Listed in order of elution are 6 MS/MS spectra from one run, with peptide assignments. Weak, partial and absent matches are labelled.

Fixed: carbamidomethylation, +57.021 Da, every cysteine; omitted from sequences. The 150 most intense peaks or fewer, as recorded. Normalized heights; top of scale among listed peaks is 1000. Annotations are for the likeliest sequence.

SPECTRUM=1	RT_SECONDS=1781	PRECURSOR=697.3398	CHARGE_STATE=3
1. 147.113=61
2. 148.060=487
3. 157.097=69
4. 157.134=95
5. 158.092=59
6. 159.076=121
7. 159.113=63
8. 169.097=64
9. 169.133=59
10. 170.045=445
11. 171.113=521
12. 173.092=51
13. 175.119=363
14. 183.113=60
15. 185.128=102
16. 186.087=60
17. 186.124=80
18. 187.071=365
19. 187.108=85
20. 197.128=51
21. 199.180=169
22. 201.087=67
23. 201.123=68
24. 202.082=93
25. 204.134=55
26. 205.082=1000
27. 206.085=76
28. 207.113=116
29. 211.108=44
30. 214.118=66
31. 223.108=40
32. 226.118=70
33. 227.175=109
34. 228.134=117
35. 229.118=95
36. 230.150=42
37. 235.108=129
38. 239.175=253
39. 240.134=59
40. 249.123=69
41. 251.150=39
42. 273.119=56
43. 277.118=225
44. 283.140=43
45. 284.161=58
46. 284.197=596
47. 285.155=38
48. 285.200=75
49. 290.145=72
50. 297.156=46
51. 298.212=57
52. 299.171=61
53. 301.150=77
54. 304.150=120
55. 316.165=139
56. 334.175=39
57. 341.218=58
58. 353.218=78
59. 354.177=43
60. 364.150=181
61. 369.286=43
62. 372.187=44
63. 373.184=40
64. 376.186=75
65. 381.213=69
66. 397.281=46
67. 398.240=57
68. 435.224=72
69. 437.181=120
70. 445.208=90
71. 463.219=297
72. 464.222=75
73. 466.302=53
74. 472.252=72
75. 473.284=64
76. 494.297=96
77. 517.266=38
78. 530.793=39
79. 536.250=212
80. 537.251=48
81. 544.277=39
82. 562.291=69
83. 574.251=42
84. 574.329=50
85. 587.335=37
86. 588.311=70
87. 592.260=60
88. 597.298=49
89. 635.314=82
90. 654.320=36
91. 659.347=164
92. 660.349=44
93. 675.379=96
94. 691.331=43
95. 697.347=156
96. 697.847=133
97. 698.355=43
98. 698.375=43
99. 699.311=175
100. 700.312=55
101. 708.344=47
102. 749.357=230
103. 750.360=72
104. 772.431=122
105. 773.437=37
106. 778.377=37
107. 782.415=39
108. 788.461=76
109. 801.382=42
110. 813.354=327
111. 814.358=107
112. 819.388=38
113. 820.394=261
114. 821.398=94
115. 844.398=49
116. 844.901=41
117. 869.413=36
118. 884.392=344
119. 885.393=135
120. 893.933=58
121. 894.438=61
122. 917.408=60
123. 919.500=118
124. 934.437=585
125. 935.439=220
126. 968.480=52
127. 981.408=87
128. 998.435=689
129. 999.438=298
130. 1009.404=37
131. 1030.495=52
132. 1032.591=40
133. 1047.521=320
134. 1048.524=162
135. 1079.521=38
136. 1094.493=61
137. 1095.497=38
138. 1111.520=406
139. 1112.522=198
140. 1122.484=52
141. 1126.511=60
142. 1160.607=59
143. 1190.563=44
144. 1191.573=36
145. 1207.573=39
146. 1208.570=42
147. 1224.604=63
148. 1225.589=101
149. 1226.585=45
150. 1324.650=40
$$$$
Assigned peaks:
ion	m/z
y1	148.060
a2	159.113
b2-H2O	169.097
y2-H2O	187.071
b2	187.108
y2	205.082
y2+i	206.085
internal ASN	273.119
internal GPQ	283.140
internal PQA	297.156
internal SNV	301.150
y3	304.150
b3-H2O	316.165
b3	334.175
internal GPQA	354.177
internal SFE	364.150
internal ASNV	372.187
internal FEV	376.186
a4	435.224
b4-H2O	445.208
b4	463.219
b4+i	464.222
y5	517.266
b5-H2O	544.277
b5	562.291
internal PQASNV	597.298
b12-H2O²⁺	635.314
b6	691.331
b13²⁺	708.344
b15-H2O²⁺	778.377
b16²⁺	844.398
b16²⁺+i	844.901
b17²⁺	893.933
b17²⁺+i	894.438
b11	1190.563
b11+i	1191.573
Possible identities: {"VSFEVEQ(+0.98)GQKGPQASNVVGE": "tentative", "VSFEVEQGQ(+0.98)KGPQASNVVGE": "speculative", "VSFEVEQGQKGPQ(+0.98)ASNVVGE": "speculative"}
Positional isomers that this scan does not fully resolve.
Protein: Cold shock protein (cspV, B6EP01) | Position in protein: 50-69

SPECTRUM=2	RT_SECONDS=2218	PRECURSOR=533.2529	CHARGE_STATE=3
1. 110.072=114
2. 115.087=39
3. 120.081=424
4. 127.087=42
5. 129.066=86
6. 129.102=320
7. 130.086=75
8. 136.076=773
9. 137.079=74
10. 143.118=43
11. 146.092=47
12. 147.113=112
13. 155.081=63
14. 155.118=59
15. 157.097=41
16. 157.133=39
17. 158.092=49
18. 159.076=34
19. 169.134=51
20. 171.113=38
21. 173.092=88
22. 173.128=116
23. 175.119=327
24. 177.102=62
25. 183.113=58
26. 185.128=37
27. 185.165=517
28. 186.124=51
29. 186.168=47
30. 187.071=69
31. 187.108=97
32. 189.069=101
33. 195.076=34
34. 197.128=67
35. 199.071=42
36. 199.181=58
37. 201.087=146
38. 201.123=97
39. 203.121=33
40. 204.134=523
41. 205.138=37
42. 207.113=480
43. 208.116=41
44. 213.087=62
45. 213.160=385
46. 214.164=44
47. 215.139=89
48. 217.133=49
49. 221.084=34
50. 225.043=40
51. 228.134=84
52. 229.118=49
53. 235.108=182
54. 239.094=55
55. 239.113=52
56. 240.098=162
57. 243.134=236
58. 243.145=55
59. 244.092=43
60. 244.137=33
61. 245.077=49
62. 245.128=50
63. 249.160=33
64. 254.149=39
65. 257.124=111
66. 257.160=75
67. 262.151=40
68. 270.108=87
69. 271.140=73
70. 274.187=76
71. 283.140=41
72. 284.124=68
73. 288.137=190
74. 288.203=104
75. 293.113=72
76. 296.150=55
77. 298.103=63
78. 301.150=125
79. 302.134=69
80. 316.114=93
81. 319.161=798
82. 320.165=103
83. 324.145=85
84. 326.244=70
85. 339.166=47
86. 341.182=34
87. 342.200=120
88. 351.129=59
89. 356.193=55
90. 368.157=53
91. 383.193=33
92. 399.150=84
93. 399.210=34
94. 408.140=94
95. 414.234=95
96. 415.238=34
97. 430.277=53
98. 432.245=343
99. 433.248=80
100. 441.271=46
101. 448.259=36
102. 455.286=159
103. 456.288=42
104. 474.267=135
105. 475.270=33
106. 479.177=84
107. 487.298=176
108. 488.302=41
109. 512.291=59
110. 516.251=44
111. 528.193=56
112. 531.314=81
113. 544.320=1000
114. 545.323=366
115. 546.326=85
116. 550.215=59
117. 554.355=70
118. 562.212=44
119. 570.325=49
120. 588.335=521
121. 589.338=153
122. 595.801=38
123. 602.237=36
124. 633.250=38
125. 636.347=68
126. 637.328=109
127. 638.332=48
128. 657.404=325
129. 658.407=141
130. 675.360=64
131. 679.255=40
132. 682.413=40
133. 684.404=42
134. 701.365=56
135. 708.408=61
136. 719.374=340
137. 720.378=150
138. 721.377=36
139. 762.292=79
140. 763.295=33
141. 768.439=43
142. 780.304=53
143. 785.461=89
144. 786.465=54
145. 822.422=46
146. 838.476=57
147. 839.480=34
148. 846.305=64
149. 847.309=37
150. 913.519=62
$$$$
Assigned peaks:
ion	m/z
y1-H2O	129.102
y1-NH3	130.086
imm Y	136.076
imm Y+i	137.079
y1	147.113
y2-H2O	186.124
y2-NH3	187.108
y2	204.134
y2+i	205.138
a2	207.113
a2+i	208.116
b2	235.108
internal VMG	288.137
internal EDA-H2O	298.103
y3-H2O	301.150
y3-NH3	302.134
internal EDA	316.114
y3	319.161
y3+i	320.165
internal YED	408.140
y4-H2O	414.234
y4-H2O+i	415.238
y4	432.245
y4+i	433.248
b4	479.177
y5	531.314
b5	550.215
y6	588.335
y6+i	589.338
b6	679.255
y7	719.374
y7+i	720.378
y7+2i	721.377
b7-H2O	762.292
b7-H2O+i	763.295
b7	780.304
Possible identities: {"AYEDAETVMGVIN(+0.98)GK": "firm"}
Calculated mass: 1596.7341 Da | Intensity explained: 39% | Protein: 30S ribosomal protein S1 (rpsA, B6EIY0) | Position in protein: 101-115 | Residues the ladder does not order: A1-Y2, E3-D4

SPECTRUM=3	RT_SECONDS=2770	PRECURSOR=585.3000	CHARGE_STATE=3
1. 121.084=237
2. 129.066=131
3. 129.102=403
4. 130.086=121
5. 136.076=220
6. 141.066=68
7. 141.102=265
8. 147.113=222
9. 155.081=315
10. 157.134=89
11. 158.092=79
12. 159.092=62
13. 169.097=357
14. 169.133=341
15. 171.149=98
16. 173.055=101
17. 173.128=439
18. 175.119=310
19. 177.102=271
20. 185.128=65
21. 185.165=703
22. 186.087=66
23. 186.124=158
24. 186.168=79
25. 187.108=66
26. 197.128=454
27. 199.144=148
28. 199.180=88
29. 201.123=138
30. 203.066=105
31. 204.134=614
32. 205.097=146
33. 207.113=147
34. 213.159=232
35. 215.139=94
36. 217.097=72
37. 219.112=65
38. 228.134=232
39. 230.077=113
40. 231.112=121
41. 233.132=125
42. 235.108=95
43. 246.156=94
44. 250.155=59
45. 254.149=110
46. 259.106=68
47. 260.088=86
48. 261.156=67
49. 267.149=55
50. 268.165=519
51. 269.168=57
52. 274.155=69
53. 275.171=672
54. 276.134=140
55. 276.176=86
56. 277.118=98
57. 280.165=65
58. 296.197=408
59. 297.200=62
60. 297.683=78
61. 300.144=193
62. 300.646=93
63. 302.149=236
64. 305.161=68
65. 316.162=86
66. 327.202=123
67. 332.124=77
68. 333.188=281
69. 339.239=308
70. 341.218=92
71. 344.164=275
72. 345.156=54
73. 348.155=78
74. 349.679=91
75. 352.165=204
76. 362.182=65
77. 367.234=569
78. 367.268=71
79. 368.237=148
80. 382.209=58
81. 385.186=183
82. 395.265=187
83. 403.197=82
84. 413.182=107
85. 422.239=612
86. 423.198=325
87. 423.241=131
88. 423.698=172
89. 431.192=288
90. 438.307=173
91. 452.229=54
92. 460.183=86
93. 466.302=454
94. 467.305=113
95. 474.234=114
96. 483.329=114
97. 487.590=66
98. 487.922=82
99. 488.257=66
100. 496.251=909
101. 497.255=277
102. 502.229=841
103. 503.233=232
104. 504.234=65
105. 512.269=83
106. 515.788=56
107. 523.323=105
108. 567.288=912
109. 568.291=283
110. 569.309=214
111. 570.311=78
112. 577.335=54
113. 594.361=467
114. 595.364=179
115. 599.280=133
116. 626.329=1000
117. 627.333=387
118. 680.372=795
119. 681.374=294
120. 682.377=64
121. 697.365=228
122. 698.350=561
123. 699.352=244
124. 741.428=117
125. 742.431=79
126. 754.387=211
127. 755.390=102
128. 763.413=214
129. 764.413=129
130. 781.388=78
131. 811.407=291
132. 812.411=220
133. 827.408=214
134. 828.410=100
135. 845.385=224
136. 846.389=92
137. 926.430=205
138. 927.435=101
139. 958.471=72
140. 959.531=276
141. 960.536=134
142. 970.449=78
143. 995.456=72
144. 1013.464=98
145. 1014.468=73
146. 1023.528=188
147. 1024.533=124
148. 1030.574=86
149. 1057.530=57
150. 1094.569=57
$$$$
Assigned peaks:
ion	m/z
y1-H2O	129.102
y1-NH3	130.086
a2	141.102
y1	147.113
b2	169.097
internal GGA	186.087
y2-H2O	186.124
y2-NH3	187.108
y2	204.134
internal N(+0.98)GG	230.077
b3-H2O	250.155
internal SN(+0.98)G	260.088
b3	268.165
b3+i	269.168
y3	275.171
internal AGF	276.134
y3+i	276.176
internal PVV	296.197
internal PVV+i	297.200
internal VVQ	327.202
a4	339.239
internal GFF	352.165
b4	367.234
b4+i	368.237
internal PVVV	395.265
y4	422.239
y4+i	423.241
a5	438.307
b5	466.302
b5+i	467.305
y15³⁺	496.251
internal PVVVQ	523.323
y5	569.309
y5+i	570.311
b6-NH3	577.335
b6	594.361
b6+i	595.364
y6	626.329
y6+i	627.333
y7	697.365
b7	741.428
b7+i	742.431
y8	754.387
y8+i	755.390
y9	811.407
y9+i	812.411
y10	926.430
y10+i	927.435
y11-H2O	995.456
y11	1013.464
y11+i	1014.468
b11	1057.530
Possible identities: {"APVVVQFSN(+0.98)GGAGFFAGK": "firm"}
Calculated mass: 1752.8835 Da | Intensity explained: 43% | Protein: Fructose-bisphosphate aldolase (fbaA, B6EMW3) | Position in protein: 55-72 | Residues the ladder does not order: A1-P2

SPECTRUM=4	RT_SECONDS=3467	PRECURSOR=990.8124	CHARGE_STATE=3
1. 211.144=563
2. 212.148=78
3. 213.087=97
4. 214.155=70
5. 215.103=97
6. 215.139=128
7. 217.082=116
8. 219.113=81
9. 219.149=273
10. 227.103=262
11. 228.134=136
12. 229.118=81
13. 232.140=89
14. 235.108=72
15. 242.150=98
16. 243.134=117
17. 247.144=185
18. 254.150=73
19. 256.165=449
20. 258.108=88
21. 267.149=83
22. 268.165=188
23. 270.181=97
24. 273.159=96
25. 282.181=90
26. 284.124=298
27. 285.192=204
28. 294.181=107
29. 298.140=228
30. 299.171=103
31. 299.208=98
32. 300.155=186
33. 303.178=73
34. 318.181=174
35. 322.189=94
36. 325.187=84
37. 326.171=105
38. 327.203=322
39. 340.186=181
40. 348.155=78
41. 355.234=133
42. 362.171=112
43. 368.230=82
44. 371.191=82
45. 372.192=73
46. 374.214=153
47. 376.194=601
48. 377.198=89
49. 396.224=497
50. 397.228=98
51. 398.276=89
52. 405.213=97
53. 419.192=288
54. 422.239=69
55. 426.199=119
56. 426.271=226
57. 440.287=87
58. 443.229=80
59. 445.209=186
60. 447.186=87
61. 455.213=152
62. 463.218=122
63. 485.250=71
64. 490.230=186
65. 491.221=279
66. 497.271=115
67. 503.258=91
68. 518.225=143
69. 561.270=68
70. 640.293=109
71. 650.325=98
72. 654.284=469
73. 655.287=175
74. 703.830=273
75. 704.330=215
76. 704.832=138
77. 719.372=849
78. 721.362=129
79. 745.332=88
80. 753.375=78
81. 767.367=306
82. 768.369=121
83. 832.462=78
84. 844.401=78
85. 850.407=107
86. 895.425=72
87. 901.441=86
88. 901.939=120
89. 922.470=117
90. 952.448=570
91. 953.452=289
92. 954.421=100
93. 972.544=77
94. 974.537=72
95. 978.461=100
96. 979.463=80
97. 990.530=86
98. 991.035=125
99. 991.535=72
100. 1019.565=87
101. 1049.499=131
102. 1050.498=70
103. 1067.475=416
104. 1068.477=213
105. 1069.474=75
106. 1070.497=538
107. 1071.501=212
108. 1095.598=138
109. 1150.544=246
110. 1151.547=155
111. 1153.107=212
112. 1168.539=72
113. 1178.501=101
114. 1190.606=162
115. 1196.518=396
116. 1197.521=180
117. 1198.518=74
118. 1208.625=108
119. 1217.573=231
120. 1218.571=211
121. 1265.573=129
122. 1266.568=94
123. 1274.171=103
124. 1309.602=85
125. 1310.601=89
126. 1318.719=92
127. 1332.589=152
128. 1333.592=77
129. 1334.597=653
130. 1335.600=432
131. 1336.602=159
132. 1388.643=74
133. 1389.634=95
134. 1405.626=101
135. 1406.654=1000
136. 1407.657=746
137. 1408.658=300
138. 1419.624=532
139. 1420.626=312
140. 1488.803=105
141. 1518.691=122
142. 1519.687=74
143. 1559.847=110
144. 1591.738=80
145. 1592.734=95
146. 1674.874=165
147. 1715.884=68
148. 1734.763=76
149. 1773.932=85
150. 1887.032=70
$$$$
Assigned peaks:
ion	m/z
internal PLG	268.165
internal LGQ	299.171
b3	318.181
internal PLE	340.186
y3	376.194
y3+i	377.198
internal PLGQ	396.224
internal PLGQ+i	397.228
internal QIY	405.213
internal PLED	455.213
y4	491.221
internal PLEDGQ	640.293
y5	654.284
y5+i	655.287
y12²⁺	703.830
y12²⁺+i	704.330
y12²⁺+2i	704.832
y6	767.367
y6+i	768.369
y15-NH3²⁺	844.401
y7	895.425
y16²⁺	901.441
y16²⁺+i	901.939
y8	952.448
y8+i	953.452
b9	954.421
b10-H2O	1049.499
b10-H2O+i	1050.498
y9	1067.475
y9+i	1068.477
y9+2i	1069.474
b11-H2O	1150.544
b11-H2O+i	1151.547
y10-H2O	1178.501
y10	1196.518
y10+i	1197.521
y10+2i	1198.518
y11	1309.602
y11+i	1310.601
y12-H2O	1388.643
y12-NH3	1389.634
y12	1406.654
y12+i	1407.657
y12+2i	1408.658
y14	1591.738
y14+i	1592.734
Possible identities: {"VAFFSTGDELTPLGQPLEDGQIYDSNR isolated at M+1": "good"}
Calculated mass: 2968.4090 Da | Intensity explained: 39% | Protein: Molybdopterin molybdenumtransferase (moeA, B6EGN7) | Position in protein: 185-211 | Residues the ladder does not order: V1-F3, F4-E9, L10-T11, P12-L13, G14-Q15, S25-R27

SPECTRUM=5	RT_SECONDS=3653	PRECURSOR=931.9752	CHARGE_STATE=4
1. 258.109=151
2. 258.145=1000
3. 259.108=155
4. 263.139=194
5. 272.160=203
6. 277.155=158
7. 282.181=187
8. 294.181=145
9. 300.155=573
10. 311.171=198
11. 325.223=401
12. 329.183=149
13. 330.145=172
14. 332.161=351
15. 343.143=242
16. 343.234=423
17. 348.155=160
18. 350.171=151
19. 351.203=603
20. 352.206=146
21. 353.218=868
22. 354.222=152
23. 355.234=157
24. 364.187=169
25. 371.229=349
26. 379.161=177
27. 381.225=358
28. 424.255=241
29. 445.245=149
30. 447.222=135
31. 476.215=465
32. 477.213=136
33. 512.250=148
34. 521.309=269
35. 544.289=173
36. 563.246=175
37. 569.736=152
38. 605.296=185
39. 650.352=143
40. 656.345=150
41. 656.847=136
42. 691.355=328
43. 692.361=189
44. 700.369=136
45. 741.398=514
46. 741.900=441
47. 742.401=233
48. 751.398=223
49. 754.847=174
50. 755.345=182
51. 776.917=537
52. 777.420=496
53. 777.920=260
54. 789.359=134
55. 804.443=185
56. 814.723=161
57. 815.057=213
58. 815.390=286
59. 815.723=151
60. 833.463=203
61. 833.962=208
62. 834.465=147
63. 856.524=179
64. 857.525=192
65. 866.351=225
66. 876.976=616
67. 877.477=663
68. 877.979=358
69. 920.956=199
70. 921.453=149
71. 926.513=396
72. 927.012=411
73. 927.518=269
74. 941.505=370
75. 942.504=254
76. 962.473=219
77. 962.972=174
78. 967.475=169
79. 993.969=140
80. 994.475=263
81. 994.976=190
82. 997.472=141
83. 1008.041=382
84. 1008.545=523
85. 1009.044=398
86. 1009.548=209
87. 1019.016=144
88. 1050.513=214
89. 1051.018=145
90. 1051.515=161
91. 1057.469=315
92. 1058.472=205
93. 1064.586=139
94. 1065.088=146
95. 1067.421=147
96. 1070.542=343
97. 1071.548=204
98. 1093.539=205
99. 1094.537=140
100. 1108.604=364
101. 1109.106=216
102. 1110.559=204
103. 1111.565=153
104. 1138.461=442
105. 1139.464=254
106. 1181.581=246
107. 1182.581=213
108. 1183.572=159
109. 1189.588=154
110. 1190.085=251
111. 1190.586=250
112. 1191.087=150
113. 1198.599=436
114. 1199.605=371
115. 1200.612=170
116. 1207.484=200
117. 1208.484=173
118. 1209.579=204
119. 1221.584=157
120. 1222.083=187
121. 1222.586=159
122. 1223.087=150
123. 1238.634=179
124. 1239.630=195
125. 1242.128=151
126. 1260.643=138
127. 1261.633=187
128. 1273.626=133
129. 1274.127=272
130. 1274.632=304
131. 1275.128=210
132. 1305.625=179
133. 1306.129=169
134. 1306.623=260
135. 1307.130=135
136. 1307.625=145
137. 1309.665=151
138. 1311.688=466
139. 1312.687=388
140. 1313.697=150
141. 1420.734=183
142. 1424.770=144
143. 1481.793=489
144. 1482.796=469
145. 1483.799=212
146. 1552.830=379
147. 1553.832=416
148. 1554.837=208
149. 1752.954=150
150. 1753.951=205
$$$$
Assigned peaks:
ion	m/z
b3	258.145
internal ASL	272.160
internal SIAG	329.183
internal PSY-H2O	330.145
internal YVS-H2O	332.161
a4	343.234
internal PSY	348.155
internal YVS	350.171
b4-H2O	353.218
b4-H2O+i	354.222
internal LIQ	355.234
internal SLY	364.187
b4	371.229
internal SYQ	379.161
y3	381.225
internal PSYQ	476.215
y4	544.289
internal PSYQS	563.246
y10²⁺	656.345
y10²⁺+i	656.847
y5	691.355
y5+i	692.361
b7-H2O	700.369
y12²⁺	741.398
y12²⁺+i	741.900
y12²⁺+2i	742.401
y13²⁺	776.917
y13²⁺+i	777.420
y13²⁺+2i	777.920
y6	804.443
y14²⁺	833.463
y14²⁺+i	833.962
y14²⁺+2i	834.465
y15²⁺	876.976
y15²⁺+i	877.477
y15²⁺+2i	877.979
y16²⁺	926.513
y16²⁺+i	927.012
y16²⁺+2i	927.518
y7	941.505
y7+i	942.504
y17²⁺	1008.041
y17²⁺+i	1008.545
y17²⁺+2i	1009.044
y17²⁺+3i	1009.548
y18²⁺	1064.586
y18²⁺+i	1065.088
y8	1070.542
y8+i	1071.548
y9-NH3	1181.581
y9-NH3+i	1182.581
y9	1198.599
y9+i	1199.605
y9+2i	1200.612
y10	1311.688
y10+i	1312.687
y10+2i	1313.697
y11	1424.770
y12	1481.793
y12+i	1482.796
y12+2i	1483.799
y13	1552.830
y13+i	1553.832
y13+2i	1554.837
y15	1752.954
y15+i	1753.951
Possible identities: {"VASLPSYQSSTDSNASLYVSIAGLIQEHLFYHPK isolated at M+2": "firm"}
Calculated mass: 3721.8628 Da | Intensity explained: 55% | Protein: PEP-utilising enzyme (VSAL_I1726, B6EN01) | Position in protein: 12-45 | Residues the ladder does not order: V1-S3, P5-S16, H32-K34

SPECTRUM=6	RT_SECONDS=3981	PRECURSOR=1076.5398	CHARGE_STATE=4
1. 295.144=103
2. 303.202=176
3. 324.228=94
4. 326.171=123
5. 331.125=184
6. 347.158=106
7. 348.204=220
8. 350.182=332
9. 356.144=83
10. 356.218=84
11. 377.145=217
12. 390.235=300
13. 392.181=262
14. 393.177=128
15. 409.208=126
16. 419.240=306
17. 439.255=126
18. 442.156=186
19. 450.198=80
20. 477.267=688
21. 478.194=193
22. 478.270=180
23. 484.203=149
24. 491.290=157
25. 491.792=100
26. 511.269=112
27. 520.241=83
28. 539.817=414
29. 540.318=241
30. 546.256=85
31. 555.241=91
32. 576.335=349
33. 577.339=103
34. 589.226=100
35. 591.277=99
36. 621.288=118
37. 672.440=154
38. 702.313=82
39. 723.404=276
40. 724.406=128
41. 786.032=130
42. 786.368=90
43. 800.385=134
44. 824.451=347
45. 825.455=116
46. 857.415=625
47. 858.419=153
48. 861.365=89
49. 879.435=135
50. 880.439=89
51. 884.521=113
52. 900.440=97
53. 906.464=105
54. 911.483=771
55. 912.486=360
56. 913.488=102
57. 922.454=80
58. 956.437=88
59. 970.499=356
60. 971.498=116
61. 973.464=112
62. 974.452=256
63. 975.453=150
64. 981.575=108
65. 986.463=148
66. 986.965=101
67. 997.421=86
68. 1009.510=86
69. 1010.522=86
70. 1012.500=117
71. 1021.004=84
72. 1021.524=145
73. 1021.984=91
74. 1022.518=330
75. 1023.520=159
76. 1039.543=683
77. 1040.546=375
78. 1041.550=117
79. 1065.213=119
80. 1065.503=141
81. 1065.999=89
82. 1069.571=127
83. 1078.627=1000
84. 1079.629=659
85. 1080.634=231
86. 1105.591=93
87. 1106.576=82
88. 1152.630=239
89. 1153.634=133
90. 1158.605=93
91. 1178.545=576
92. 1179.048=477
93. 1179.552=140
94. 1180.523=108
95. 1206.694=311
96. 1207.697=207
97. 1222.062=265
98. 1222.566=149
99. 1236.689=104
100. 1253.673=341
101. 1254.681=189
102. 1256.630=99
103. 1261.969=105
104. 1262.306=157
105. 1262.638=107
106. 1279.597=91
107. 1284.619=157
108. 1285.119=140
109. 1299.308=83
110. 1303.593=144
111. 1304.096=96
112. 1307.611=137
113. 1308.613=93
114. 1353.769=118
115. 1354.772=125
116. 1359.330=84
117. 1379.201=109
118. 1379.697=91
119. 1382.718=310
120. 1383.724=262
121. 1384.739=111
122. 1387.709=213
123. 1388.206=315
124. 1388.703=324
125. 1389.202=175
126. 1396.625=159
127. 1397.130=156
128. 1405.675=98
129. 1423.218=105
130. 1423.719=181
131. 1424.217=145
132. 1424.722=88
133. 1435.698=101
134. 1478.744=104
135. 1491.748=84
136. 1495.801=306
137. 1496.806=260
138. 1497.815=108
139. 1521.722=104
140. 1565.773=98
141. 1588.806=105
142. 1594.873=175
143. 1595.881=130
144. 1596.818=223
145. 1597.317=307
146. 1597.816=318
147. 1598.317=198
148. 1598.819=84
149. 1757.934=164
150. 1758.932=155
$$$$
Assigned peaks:
ion	m/z
y3	303.202
internal IPL	324.228
internal TND	331.125
internal PLH	348.204
internal NDF	377.145
y4	390.235
b3	392.181
internal YQT	393.177
internal PLHA	419.240
y5	477.267
internal TNDF	478.194
y5+i	478.270
y10-H2O²⁺	511.269
b4	520.241
y6	576.335
y6+i	577.339
b5	621.288
y7	723.404
y7+i	724.406
y8	824.451
y8+i	825.455
y9	911.483
y9+i	912.486
y9+2i	913.488
b17-NH3²⁺	986.463
b17-NH3²⁺+i	986.965
b8	997.421
y10-H2O	1021.524
y10-NH3	1022.518
y10-NH3+i	1023.520
y10	1039.543
y10+i	1040.546
y10+2i	1041.550
y11	1152.630
y11+i	1153.634
y12	1253.673
y12+i	1254.681
y13	1382.718
y13+i	1383.724
y13+2i	1384.739
y25²⁺	1387.709
y25²⁺+i	1388.206
y25²⁺+2i	1388.703
y25²⁺+3i	1389.202
y26²⁺	1423.218
y26²⁺+i	1423.719
y26²⁺+2i	1424.217
y26²⁺+3i	1424.722
y27²⁺	1491.748
y14	1495.801
y14+i	1496.806
y14+2i	1497.815
y15	1594.873
y15+i	1595.881
y29²⁺	1596.818
y29²⁺+i	1597.317
y29²⁺+2i	1597.816
y29²⁺+3i	1598.317
y16	1757.934
y16+i	1758.932
Possible identities: {"DIYQTNDFIPLHAPTFDGNEQKYVLETIQSTFVSSVGK isolated at M+1": "firm"}
Calculated mass: 4301.1168 Da | Intensity explained: 48% | Protein: DegT/DnrJ/EryC1/StrS aminotransferase (VSAL_I0171, B6EPC8) | Position in protein: 12-49 | Residues the ladder does not order: D1-Y3, N6-F8, P10-L11, P14-K22, V36-K38

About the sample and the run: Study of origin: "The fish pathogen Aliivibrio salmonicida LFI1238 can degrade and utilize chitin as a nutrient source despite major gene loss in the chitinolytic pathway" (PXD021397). The sample was prepared from Aliivibrio salmonicida LFI1238. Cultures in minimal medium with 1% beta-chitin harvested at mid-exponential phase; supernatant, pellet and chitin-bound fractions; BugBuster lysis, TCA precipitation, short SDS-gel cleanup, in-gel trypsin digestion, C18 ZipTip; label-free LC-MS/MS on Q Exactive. Conditions of this sample: strain: LFI1238; medium: minimal medium with 1% beta-chitin as sole carbon source; time: mid-exponential phase. Enzyme used for proteolysis: trypsin. How were the spectra acquired? On Q Exactive, using HCD.